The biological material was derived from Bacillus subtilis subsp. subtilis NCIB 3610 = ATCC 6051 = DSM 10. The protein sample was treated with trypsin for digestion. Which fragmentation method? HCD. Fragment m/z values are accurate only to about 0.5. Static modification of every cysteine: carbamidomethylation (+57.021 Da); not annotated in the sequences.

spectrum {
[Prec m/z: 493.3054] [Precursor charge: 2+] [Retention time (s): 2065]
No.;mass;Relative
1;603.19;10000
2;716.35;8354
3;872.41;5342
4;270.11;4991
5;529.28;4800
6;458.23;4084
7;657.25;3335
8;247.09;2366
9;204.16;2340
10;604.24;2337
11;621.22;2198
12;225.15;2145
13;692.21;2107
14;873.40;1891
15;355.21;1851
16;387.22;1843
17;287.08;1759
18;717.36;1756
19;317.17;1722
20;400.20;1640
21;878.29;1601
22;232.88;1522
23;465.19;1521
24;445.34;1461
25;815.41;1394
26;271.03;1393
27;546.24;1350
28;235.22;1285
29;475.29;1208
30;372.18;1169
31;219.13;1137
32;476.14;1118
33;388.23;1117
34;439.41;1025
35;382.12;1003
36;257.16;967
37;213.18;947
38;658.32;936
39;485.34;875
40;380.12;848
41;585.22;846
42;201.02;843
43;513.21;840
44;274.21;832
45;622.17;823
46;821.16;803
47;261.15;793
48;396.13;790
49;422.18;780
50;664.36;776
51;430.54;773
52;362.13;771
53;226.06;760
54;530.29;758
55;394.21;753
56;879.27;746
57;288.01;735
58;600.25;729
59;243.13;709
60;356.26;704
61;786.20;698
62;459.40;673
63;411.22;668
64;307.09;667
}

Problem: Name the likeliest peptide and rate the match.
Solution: IGVIGTGAIGK
Confidence: 0.99

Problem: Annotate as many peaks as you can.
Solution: y2 = 204.16 | y3 = 317.17 | y4 = 388.23 | y5 = 445.34 | y6 = 546.24 | y7 = 603.19 | y8 = 716.35 | y9 = 815.41 | y10 = 872.41 | b3 = 270.11 | y6-NH3 = 529.28 | y7-H2O = 585.22 | b5-H2O = 422.18 | a4 = 355.21 | y6-NH3+i = 530.29 | y7+i = 604.24 | y8+i = 717.36 | y10+i = 873.40

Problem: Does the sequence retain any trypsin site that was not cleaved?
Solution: It has none.

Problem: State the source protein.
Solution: Inositol 2-dehydrogenase/D-chiro-inositol 3-dehydrogenase (iolG, P26935), residues 5 to 15.